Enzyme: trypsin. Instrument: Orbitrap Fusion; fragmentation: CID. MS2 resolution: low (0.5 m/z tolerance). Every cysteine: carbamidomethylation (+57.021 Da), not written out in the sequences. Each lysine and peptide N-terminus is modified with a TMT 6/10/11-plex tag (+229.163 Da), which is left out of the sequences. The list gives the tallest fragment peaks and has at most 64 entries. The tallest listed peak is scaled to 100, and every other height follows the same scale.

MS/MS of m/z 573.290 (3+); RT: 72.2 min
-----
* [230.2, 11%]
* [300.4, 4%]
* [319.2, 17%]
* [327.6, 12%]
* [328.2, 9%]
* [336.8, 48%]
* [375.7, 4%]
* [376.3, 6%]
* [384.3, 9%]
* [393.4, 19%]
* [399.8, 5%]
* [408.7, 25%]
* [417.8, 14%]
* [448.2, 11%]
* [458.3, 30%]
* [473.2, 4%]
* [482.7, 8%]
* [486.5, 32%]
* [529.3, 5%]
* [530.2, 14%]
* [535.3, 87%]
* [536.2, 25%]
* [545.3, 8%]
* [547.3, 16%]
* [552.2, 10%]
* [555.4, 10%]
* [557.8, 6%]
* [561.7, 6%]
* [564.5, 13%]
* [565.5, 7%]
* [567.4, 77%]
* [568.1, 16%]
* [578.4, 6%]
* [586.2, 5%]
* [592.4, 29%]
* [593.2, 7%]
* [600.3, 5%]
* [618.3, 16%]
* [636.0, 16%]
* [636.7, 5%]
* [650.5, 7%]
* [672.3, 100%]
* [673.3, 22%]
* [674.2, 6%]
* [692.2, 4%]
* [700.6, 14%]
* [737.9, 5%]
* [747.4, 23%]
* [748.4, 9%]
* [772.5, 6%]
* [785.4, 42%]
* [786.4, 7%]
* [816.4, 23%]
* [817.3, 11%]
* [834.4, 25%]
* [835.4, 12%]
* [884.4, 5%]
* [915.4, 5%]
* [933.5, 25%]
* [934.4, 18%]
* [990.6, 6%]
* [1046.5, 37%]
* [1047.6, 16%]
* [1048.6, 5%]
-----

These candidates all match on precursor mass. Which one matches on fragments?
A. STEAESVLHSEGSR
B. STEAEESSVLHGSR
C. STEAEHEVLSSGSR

Choice A (STEAESVLHSEGSR).

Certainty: 99%
Assignments: 319.2 is y3; 336.8 is y6^2; 384.3 is y7-18^2; 393.4 is y7^2; 417.8 is b6^2; 448.2 is y4; 458.3 is b7-18^2; 486.5 is y9^2; 529.3 is b3-18; 535.3 is y5; 536.2 is y5 13C; 547.3 is b3; 567.4 is precursor-18^3; 586.2 is y11^2; 592.4 is b9^2; 600.3 is b4-18; 618.3 is b4; 636.0 is b10^2; 672.3 is y6; 673.3 is y6 13C; 700.6 is b11^2; 747.4 is b5; 748.4 is b5 13C; 772.5 is b13^2; 785.4 is y7; 786.4 is y7 13C; 816.4 is b6-18; 817.3 is b6-18 13C; 834.4 is b6; 835.4 is b6 13C; 884.4 is y8; 915.4 is b7-18; 933.5 is b7; 934.4 is b7 13C; 1046.5 is b8; 1047.6 is b8 13C